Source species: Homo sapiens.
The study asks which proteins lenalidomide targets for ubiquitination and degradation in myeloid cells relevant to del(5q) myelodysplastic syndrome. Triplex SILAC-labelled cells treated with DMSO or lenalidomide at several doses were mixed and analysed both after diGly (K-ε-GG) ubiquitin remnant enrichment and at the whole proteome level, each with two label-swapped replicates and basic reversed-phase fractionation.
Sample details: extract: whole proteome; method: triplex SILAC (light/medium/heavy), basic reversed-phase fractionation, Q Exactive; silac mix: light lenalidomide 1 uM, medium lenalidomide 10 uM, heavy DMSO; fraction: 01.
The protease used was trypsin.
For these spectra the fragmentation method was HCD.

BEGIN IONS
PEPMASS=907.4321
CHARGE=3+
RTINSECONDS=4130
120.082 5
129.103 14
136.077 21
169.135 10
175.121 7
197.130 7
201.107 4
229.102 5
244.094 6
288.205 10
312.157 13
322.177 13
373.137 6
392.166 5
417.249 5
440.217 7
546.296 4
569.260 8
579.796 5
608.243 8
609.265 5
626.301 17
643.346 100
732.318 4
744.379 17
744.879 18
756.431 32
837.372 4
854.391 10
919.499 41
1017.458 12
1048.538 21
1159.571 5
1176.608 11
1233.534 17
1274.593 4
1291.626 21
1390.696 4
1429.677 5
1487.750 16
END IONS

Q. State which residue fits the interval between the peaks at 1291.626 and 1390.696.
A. For a gap of 99.070, the match is valine (V), with residue mass 99.068.

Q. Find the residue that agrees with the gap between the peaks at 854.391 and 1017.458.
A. The spacing comes out at 163.067. That corresponds to tyrosine (Y), residue mass 163.063.

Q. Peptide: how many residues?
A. 22 residues.

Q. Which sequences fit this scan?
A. GYKYNPMYSEPVDQEYLPEELR
Estimated confidence: near certain, 99%

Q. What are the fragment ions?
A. [(643.346, "y5+"), (919.499, "y7+"), (756.431, "y6+"), (1048.538, "y8+"), (1291.626, "y10+"), (136.077, "imm(Y)"), (744.879, "y12++ iso1"), (626.301, "b5+"), (744.379, "y12++"), (1233.534, "b10+"), (1487.750, "y12+"), (322.177, "y5++"), (312.157, "internal PVD"), (1017.458, "b8+"), (1176.608, "y9+"), (288.205, "y2+"), (169.135, "internal PV-CO"), (854.391, "b7+"), (608.243, "internal PMYSE"), (569.260, "internal PVDQE"), (197.130, "internal PV"), (440.217, "internal PVDQ"), (175.121, "y1+"), (244.094, "internal DQ"), (373.137, "internal DQE"), (417.249, "y3+"), (229.102, "internal PM"), (1159.571, "y9-NH3+"), (392.166, "internal PMY"), (579.796, "y9-H2O++"), (1274.593, "y10-NH3+"), (1390.696, "y11+"), (837.372, "b7-NH3+"), (201.107, "internal PM-CO"), (546.296, "y4+")]